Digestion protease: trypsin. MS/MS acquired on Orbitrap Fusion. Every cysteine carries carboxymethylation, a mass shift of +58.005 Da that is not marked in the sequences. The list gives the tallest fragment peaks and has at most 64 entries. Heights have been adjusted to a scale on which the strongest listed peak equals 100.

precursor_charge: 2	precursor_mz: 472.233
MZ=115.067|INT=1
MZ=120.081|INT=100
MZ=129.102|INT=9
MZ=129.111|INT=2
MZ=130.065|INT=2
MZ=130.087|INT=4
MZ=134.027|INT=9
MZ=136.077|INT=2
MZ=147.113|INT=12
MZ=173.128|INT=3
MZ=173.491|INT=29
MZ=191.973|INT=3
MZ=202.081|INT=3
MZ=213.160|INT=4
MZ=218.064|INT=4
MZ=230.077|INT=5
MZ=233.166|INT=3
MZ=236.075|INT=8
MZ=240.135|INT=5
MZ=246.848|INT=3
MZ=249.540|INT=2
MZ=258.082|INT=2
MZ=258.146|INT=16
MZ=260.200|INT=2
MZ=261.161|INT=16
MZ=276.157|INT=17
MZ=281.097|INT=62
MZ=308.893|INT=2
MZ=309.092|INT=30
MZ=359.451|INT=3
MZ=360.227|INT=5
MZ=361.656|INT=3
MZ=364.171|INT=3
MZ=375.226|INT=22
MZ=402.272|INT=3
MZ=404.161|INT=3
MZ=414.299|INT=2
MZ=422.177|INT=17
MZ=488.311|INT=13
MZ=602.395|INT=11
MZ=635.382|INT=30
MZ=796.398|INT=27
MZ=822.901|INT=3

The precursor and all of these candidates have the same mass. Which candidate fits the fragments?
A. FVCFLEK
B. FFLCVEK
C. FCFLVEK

FCFLVEK, labeled C. Looking at matched b and y ions, we get 3 for A, 4 for B and 7 for C.

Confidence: secure
Interpreted peaks:
y1 147.113
y2 276.157
y3 375.226
y4 488.311
y5 635.382
y6 796.398
b2 309.092
y1-H2O 129.102
y1-NH3 130.087
y2-H2O 258.146
a2 281.097
int. LV 213.160
int. FL-CO 233.166
int. FL 261.161
int. CFL 422.177
Imm-F 120.081